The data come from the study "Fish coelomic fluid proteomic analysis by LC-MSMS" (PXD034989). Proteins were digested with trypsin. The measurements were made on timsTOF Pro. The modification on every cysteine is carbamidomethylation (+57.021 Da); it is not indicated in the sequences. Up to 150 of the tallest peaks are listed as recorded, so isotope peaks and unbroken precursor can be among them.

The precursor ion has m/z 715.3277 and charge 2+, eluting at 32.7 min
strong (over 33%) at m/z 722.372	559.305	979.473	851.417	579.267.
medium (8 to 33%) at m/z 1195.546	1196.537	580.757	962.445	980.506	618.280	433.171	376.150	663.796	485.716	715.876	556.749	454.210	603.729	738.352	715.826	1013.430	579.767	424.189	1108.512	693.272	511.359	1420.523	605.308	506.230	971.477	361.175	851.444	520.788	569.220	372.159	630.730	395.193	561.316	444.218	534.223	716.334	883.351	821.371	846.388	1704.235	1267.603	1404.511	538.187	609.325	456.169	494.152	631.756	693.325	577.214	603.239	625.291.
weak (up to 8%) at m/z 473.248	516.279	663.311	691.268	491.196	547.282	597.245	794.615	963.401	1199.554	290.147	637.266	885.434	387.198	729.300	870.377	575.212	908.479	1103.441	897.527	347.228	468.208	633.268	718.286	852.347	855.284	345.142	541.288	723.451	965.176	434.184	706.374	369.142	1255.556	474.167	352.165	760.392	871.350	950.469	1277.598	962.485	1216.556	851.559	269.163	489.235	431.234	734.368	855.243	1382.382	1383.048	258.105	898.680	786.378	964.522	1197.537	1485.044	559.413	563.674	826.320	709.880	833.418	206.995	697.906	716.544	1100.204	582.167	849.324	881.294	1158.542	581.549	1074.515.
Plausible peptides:
- YASEQEYPDLSK (99%)
PTMs: none | Molecular formula: C63H92N14O24 | Theoretical neutral mass: 1428.6409 Da | Precursor mass error: -0.0 ppm | Bond coverage: 7 of 11 | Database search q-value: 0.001 | Protein match: creatine kinase (ckba, A0A8C9YSM4) | Residues whose order the peaks leave open: Y1-A2, P8-D9, L10-K12
Annotation: {"722.37": "y6+", "559.31": "y5+", "979.47": "y8+", "851.42": "y7+", "1195.55": "y10+", "962.45": "y8-NH3+", "433.17": "b4-H2O+", "376.15": "internal YPD", "1108.51": "y9+", "347.23": "y3+", "345.14": "internal SEQ", "871.35": "b7+", "489.24": "internal YPDL"}